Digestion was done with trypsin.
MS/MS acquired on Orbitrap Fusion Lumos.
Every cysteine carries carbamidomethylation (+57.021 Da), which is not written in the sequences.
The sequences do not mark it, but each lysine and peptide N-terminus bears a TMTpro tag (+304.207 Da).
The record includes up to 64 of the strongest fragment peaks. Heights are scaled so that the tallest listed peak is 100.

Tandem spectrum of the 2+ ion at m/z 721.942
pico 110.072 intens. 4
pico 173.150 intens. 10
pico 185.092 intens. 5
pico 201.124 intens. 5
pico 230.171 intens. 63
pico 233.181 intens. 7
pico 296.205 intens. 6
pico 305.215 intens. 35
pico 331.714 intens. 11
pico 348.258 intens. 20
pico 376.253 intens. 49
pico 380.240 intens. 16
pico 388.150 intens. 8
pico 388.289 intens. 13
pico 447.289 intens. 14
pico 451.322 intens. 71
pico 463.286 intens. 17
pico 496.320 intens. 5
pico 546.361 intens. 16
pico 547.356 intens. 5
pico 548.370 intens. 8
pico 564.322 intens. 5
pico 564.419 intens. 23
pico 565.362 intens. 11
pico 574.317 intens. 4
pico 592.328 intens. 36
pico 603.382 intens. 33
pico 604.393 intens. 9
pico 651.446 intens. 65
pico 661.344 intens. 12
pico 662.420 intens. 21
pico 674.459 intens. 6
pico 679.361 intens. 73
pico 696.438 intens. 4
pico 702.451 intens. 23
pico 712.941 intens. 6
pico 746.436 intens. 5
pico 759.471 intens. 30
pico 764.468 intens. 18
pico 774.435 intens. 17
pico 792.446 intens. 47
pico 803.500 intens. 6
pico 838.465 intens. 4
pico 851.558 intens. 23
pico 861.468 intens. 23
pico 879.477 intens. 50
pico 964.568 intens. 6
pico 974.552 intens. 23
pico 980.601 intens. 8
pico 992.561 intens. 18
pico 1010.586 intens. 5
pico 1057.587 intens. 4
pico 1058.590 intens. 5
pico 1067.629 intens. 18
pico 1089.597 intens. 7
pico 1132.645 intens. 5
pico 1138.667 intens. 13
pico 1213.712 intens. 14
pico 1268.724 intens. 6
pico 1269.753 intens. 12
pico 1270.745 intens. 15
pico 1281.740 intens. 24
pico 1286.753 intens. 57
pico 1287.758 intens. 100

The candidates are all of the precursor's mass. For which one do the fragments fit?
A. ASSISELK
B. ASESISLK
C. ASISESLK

The answer is B. Matched fragment ions of the b and y series: 8 for A, 12 for B and 9 for C.

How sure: confident
Labelled peaks: 679.361 b4; 451.322 y1; 651.446 y3; 879.477 b6; 376.253 b1; 792.446 b5; 592.328 b3; 305.215 tag ion; 974.552 b7-H2O; 851.558 y5; 861.468 b6-H2O; 348.258 a1; 1067.629 y7; 992.561 b7; 774.435 b5-H2O; 463.286 b2; 661.344 b4-H2O; 980.601 y6; 964.568 a7; 712.941 precursor-H2O++; 201.124 internal-SI; 574.317 b3-H2O